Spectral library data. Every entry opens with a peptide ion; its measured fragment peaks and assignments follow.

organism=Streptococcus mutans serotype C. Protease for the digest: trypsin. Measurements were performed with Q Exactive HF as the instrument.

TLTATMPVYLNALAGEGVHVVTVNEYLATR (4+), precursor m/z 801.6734
(228.136,0.150) internal LN / (237.134,0.095) internal VH
(249.160,0.107) / (256.129,0.151) internal TAT-H2O
(267.109,0.078) / (274.139,0.111) internal TAT
(298.176,0.139) b3-H2O / (299.172,0.137) internal LNA
(316.187,0.048) b3 / (347.203,0.102) y3
(360.190,0.222) internal PVY / (391.197,0.094) internal YLN
(452.246,0.122) / (460.289,0.150) y4
(470.260,0.107) b5-H2O / (480.221,0.101)
(488.272,0.048) b5 / (527.330,1.000)
(528.250,0.127) / (551.261,0.107)
(562.351,0.091) / (579.288,0.129)
(583.289,0.171) / (587.313,0.101) internal PVYLN
(601.299,0.247) b6-H2O / (619.309,0.110) b6
(619.864,0.198) / (623.350,0.216) y5
(627.320,0.252) / (650.315,0.173)
(655.424,0.297) / (658.353,0.174) internal PVYLNA
(664.344,0.086) / (685.383,0.151)
(701.373,0.169) y12 2+ / (737.345,0.086)
(740.406,0.302) / (763.402,0.134)
(768.509,0.362) / (770.915,0.299) y14-NH3 2+
(779.409,0.108) y14 2+ / (797.424,0.158) prec-NH3 4+
(804.425,0.193) / (815.425,0.101) b8
(828.434,0.115) / (850.427,0.112)
(853.488,0.271) / (854.945,0.051)
(856.941,0.312) / (860.453,0.176)
(860.942,0.115) / (862.459,0.100) y24 3+
(866.438,0.294) y7 / (868.952,0.435)
(872.450,0.425) y16 2+ / (873.440,0.107)
(878.435,0.119) / (881.588,0.105)
(890.452,0.070) / (892.454,0.115)
(907.974,0.463) y17 2+ / (911.496,0.087)
(911.985,0.088) / (925.492,0.353)
(933.500,0.088) / (949.494,0.083)
(955.503,0.082) y18-H2O 2+ / (960.486,0.187) b9-H2O
(964.515,0.321) y18 2+ / (975.028,0.185)
(995.025,0.050) / (1000.028,0.189) y19 2+
(1000.549,0.339) / (1003.543,0.174)
(1039.063,0.080) / (1048.539,0.108) y9-H2O
(1052.658,0.184) / (1057.047,0.248) y20 2+
(1062.538,0.049) / (1066.552,0.518) y9
(1068.575,0.164) / (1102.572,0.116)
(1113.592,0.103) y21 2+ / (1123.696,0.165)
(1165.619,0.920) y10 / (1195.114,0.130) y22 2+
(1228.651,0.118) / (1238.699,0.121)
(1264.683,0.479) y11 / (1266.669,0.108)
(1293.168,0.105) y24 2+ / (1294.209,0.066)
(1357.687,0.086) / (1401.747,0.430) y12
(1470.797,0.181) / (1557.809,0.088) y14
(1558.806,0.101) y14 13C / (1743.911,0.051) y16
(1744.885,0.080) / (1814.920,0.077) y17
P(correct): 99%

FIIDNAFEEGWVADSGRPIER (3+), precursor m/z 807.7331
(175.119,0.254) y1 / (185.163,0.083)
(201.124,0.067) internal ID-CO / (216.483,0.356)
(229.118,0.051) internal ID / (233.164,1.000) a2
(261.160,0.459) b2 / (301.114,0.085) internal DNA
(407.729,0.144) y7 2+ / (514.296,0.193) y4
(603.801,0.065) / (671.845,0.092) y12 2+
(694.337,0.062) / (736.365,0.175) y13 2+
(800.885,0.158) y14 2+ / (814.455,0.334) y7
(874.424,0.409) y15 2+ / (875.905,0.058)
(909.938,0.193) y16 2+ / (910.453,0.270)
(966.958,0.398) y17 2+ / (983.477,0.058) y9-NH3
(1024.478,0.391) y18 2+ / (1072.531,0.064)
(1081.024,0.640) y19 2+ / (2291.497,0.055)
P(correct): 99%